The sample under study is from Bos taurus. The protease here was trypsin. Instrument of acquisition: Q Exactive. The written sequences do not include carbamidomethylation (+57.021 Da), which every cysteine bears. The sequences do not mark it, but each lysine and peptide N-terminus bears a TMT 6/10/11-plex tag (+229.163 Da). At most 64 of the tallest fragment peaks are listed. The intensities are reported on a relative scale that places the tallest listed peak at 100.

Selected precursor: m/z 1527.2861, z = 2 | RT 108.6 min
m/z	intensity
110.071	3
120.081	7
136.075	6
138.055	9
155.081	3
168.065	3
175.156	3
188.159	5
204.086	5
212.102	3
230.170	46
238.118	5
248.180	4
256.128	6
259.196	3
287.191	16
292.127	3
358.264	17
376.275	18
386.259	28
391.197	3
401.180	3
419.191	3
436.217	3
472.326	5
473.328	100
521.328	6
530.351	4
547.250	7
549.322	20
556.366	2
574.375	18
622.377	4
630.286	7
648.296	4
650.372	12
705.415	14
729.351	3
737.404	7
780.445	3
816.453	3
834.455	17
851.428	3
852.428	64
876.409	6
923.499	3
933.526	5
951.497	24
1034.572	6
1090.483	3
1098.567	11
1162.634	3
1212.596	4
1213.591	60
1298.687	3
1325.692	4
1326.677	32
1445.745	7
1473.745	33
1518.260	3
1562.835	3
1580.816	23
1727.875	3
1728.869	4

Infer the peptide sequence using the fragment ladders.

A neutral mass of 3052.558 Da follows from the precursor at m/z 1527.2861 with charge 2+.

y-ion series, C-terminus onward, starting at 19.018 (water plus a proton):
y1 376.275: +357.257 = K(+229.16)
y2 473.328: +97.053 = P
y3 574.375: +101.047 = T
y4 705.415: +131.040 = M
y5 834.455: +129.040 = E
y6 933.526: +99.071 = V
y7 1034.572: +101.046 = T
y8 1162.634: +128.062 = Q
y9 1325.692: +163.058 = Y
y? 1580.816: +255.124 = a gap that this step does not resolve
y? 1727.875: +147.059 = F
Spacing between the final y ion and MH+: 1325.69 = a gap that this step does not resolve

The b-ion series, read from the N-terminus, with a start of 1.007 (one proton):
b1 287.191: +286.184 = G with the terminal +229.16
b2 386.259: +99.068 = V
b3 549.322: +163.063 = Y
b4 650.372: +101.050 = T
b5 737.404: +87.032 = S
b6 852.428: +115.024 = D
b7 951.497: +99.069 = V
b8 1098.567: +147.070 = F
b9 1213.591: +115.024 = D
b10 1326.677: +113.086 = L/I
b11 1473.745: +147.068 = F
b? 1728.869: +255.124 = a gap that this step does not resolve

These steps get as far as GVYTSDVFDLF[255.124]YQTVEMTPK, leaving the gaps open. L = Leu or Ile.

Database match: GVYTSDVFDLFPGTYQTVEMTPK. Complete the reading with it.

The gap of 255.124 is PGT, calculated 255.122.
Peptide mass: 3052.551 Da (calculated).

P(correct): 99%
Marked peaks:
y(1)	376.275
y(2)	473.328
y(3)	574.375
y(4)	705.415
y(5)	834.455
y(6)	933.526
y(7)	1034.572
y(8)	1162.634
y(9)	1325.692
y(12)	1580.816
y(13)	1727.875
b(1)	287.191
b(2)	386.259
b(3)	549.322
b(4)	650.372
b(5)	737.404
b(6)	852.428
b(7)	951.497
b(8)	1098.567
b(9)	1213.591
b(10)	1326.677
b(11)	1473.745
b(14)	1728.869
y(3)-H2O	556.366
y(5)-H2O	816.453
a(1)	259.196
a(2)	358.264
a(3)	521.328
a(4)	622.377
a(7)	923.499
a(10)	1298.687
a(11)	1445.745
int(PG)	155.081
int(PGT-H2O)	238.118
int(PGT)	256.128
int(YQ)	292.127
int(PGTY)	419.191
int(PGTYQ)	547.250
int(PGTYQT)	648.296
imm. F	120.081
imm. Y	136.075
tag ion	230.170